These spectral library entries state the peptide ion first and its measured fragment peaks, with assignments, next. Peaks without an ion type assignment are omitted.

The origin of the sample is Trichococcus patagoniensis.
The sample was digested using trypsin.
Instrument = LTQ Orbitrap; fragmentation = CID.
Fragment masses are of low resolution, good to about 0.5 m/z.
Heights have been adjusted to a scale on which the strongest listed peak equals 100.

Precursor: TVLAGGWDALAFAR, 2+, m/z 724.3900
464.27	24	y4
577.23	42	y5
624.26	68	y12 2+
648.47	20	y6
685.26	41	b7
763.28	35	y7
949.27	22	y8
1063.51	100	y10
1247.78	25	y12
Chance of being right: 99%